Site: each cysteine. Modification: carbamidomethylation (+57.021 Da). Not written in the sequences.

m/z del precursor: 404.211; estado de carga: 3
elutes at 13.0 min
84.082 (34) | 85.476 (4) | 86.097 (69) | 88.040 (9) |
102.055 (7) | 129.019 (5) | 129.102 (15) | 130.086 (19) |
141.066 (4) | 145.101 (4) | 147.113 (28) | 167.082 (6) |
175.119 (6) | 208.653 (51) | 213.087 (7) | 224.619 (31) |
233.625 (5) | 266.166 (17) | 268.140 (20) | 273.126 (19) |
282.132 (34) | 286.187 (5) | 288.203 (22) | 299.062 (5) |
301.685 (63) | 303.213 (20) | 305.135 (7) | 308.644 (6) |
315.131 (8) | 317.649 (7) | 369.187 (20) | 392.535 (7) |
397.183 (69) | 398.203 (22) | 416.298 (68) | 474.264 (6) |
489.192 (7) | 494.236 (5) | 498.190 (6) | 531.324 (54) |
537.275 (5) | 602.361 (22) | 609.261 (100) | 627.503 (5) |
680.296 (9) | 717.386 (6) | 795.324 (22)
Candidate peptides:
  [Gln->pyro-Glu]-QREPDADIRK - 99%
Modifications: cyclisation to pyroglutamate on the N-terminus; Formula: C50H83N17O18; Calculated monoisotopic mass: 1209.6102 Da; Backbone bonds with an ion: 8 of 9; From protein: Protein HGH1 homolog (HGH1, Q9BTY7); Protein positions: 278-287; Taxon: Homo sapiens; Residues the ladder does not order: Q1-R2
Assigned peaks: {"imm(K-NH3)": 84.082, "imm(L/I)": 86.097, "imm(D)": 88.040, "imm(E)": 102.055, "y1-H2O": 129.102, "y1-NH3": 130.086, "y1": 147.113, "y3^2": 208.653, "PD internal": 213.087, "y4^2": 266.166, "b2": 268.140, "y2-NH3": 286.187, "y5^2": 301.685, "y2": 303.213, "b5^2": 305.135, "a3": 369.187, "b3": 397.183, "precursor-H2O^3": 398.203, "y3": 416.298, "b4": 494.236, "y4": 531.324, "y5": 602.361, "b5": 609.261, "b6": 680.296, "y6": 717.386, "b7": 795.324}

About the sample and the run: The sample was prepared from Homo sapiens. The sample: run type: fraction series; strain: Hep3B; material: cells; health: hepatocellular carcinoma; method: Q Exactive, data-dependent LC-MS/MS; fraction: fraction 15. Acquired with HCD fragmentation.